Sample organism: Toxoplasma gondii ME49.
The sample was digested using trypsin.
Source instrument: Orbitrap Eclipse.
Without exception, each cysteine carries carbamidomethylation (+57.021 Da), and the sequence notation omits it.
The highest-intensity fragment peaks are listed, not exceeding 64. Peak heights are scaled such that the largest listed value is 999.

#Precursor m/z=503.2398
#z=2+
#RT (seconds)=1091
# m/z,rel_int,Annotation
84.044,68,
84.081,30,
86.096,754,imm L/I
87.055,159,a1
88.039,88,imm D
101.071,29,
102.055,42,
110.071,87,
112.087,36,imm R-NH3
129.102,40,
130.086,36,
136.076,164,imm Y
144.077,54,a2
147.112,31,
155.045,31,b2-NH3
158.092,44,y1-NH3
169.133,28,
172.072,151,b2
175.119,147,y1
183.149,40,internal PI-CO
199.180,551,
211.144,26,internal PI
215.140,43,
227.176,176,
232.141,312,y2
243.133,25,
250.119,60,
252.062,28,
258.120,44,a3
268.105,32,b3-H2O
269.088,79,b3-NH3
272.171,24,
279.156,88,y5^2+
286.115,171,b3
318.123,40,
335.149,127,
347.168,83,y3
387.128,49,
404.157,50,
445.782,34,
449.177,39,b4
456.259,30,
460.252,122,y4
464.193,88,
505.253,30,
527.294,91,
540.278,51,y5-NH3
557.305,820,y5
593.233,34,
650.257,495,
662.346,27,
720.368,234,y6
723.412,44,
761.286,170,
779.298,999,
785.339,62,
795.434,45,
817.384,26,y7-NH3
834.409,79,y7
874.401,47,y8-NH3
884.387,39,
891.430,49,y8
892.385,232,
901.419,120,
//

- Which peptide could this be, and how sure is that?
  NGNYPIDGR (secure, 99%)
Another precursor seems to contribute: DQRPCQPVASPPR, charge 3, m/z 503.25; its peaks: y2 272.171, y4 456.259, y5 527.294, y7 723.412, b6 785.339